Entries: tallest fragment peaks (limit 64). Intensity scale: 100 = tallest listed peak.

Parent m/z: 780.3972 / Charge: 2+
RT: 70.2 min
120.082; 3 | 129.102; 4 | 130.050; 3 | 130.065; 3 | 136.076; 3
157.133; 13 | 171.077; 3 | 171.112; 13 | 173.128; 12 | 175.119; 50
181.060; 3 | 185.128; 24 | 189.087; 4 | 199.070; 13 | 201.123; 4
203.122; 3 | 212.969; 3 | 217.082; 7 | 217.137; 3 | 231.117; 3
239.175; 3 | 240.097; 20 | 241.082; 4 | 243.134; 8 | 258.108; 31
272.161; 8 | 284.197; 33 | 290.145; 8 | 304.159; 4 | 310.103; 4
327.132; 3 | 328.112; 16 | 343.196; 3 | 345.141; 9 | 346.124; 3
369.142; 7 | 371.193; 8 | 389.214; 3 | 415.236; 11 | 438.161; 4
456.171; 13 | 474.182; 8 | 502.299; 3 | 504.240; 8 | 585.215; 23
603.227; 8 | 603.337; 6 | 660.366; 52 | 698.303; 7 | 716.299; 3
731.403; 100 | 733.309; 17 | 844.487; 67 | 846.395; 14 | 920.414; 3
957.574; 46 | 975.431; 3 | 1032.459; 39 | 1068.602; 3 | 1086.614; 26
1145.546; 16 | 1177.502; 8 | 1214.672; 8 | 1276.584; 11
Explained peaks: y1 175.119, y2 290.145, y3 389.214, y4 502.299, y6 660.366, y7 731.403, y8 844.487, y9 957.574, y10 1086.614, y11 1214.672, b2 217.082, b3 346.124, b4 474.182, b5 603.227, y10-H2O 1068.602, b2-H2O 199.070, b3-H2O 328.112, b4-H2O 456.171, b5-H2O 585.215, b6-H2O 698.303, a2 189.087, int. EQ-H2O 240.097, int. EL 243.134, int. EQ 258.108, int. GTL 272.161, int. SEQ-H2O 327.132, int. IAGT 343.196, int. SEQ 345.141, int. QEL 371.193
Proposed peptides: {"ESEQELIAGTLVDR": 0.99}
Modifications: none; Theoretical neutral mass: 1558.7839 Da; Error: -2.6 ppm; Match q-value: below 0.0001; Neutral mass: 1558.780 Da; Residues the ladder does not order: E1-S2, G9-T10
Probably co-isolated: AIVMIGEIGGDAEER, charge 2, m/z 780.39; its peaks: b2 185.128, b3 284.197, y2 304.159, b4 415.236, y4 504.240, y7 733.309, y8 846.395, y9 975.431, y10 1032.459, y11 1145.546, y12 1276.584

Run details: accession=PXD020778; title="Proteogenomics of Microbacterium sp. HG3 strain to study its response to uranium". Taxonomy: Microbacterium sp. The digest was prepared with trypsin. MS instrument: Q Exactive HF.